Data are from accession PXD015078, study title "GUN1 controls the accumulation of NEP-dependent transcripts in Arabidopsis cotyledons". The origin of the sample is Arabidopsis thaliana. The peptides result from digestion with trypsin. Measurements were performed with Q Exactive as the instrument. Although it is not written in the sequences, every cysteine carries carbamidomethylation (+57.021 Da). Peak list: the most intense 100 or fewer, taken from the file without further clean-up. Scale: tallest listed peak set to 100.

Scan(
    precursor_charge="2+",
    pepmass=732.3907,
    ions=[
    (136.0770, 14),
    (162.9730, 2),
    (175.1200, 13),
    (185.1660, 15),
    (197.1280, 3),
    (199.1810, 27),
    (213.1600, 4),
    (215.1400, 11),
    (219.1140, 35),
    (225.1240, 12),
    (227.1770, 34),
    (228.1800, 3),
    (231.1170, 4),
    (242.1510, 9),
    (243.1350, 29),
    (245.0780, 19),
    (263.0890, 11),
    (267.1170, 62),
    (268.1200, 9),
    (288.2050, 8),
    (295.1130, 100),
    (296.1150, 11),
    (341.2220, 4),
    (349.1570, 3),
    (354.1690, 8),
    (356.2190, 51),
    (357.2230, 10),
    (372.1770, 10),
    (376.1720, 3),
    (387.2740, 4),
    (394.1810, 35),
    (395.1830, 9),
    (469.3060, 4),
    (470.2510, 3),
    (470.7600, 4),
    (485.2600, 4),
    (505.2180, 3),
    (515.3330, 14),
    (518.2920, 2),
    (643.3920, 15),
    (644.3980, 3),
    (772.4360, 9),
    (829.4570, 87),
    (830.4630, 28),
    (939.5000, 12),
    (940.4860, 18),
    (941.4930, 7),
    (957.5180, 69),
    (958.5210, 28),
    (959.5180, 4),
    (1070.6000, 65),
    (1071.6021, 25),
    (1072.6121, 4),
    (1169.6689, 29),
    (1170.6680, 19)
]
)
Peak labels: y(1) +R at 175.1200, y(2) +I at 288.2050, y(3) +V at 387.2740, y(5) +GA at 515.3330, y(6) +Q at 643.3920, y(7) +E at 772.4360, y(8) +G at 829.4570, y(9) +Q at 957.5180, y(10) +I at 1070.6000, y(11) +V at 1169.6689, b(2) +YM at 295.1130, b(3) +V at 394.1810, y(9)-H2O at 939.5000, y(9)-NH3 at 940.4860, b(3)-H2O at 376.1720, a(2) at 267.1170, internal VI-CO at 185.1660, internal VI at 213.1600, internal MV at 231.1170, internal IQ at 242.1510, internal VIQ at 341.2220, imm. Y at 136.0770, a(2) iso1 at 268.1200, b(2) iso1 at 296.1150, b(3) iso1 at 395.1830, y(6) iso1 at 644.3980, y(8) iso1 at 830.4630, y(9)-NH3 iso1 at 941.4930, y(9) iso1 at 958.5210, y(9) iso2 at 959.5180, y(10) iso1 at 1071.6021, y(10) iso2 at 1072.6121, y(11) iso1 at 1170.6680
First choice: YMVIQGEQGAVIR - almost certain
Mods: none | Calculated mass: 1462.7602 Da | Intensity explained: 72% | Backbone bonds with an ion: 10 of 12 | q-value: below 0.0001